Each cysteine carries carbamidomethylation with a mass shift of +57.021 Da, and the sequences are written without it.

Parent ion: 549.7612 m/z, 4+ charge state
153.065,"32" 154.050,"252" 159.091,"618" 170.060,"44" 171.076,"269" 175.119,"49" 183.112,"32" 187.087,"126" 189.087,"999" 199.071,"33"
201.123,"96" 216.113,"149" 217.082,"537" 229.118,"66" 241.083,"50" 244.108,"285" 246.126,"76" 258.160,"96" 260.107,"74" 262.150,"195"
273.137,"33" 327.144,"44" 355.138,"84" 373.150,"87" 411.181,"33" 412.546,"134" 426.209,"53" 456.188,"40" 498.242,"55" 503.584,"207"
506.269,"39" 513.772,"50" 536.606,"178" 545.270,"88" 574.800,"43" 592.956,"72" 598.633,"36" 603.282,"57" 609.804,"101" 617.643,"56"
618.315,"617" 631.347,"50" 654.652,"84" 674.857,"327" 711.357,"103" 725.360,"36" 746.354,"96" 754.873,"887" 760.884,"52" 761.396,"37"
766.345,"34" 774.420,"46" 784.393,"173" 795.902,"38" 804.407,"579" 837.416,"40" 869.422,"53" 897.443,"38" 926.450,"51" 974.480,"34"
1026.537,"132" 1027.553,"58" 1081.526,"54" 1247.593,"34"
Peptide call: SEEGWVCLHGTRPAAPADRS
Est. probability: 0.99
Chemical formula: C92H142N30O31S; Calculated mass: 2195.0178 Da; Precursor mass error: -1.0 ppm; Protein: Ribosomal protein L11 methyltransferase (prmA, Q1LIT8); Organism: Cupriavidus metallidurans; Neutral mass: 2195.016 Da; Order not fixed by the main ion series: S1-E2, H9-R12, P13-A15, P16-D18, R19-S20
Peak assignments: 159.091 [imm(W)], 189.087 [a2], 199.071 [b2-18], 216.113 [internal-GW-28], 217.082 [b2], 244.108 [internal-GW], 260.107 [internal-VC], 262.150 [y2], 273.137 [y5^2], 355.138 [internal-EGW-18], 373.150 [internal-EGW], 411.181 [internal-CLH], 412.546 [y12^3], 503.584 [y14^3], 536.606 [y15^3], 545.270 [y5], 598.633 [y16^3], 609.804 [y12-17^2], 617.643 [y17^3], 618.315 [y12^2], 674.857 [y13^2], 754.873 [y14^2], 784.393 [y8], 804.407 [y15^2], 897.443 [y16^2]

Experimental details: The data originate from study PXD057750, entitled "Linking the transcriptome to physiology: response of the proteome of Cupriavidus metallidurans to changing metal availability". This sample is of Cupriavidus metallidurans CH34 origin. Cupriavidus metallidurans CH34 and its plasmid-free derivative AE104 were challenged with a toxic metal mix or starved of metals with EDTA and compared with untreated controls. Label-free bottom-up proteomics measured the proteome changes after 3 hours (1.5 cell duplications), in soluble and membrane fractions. The sample: medium: Tris-buffered mineral salt medium with sodium gluconate. Cleavage enzyme: trypsin. Instrument: Orbitrap Exploris 480, HCD.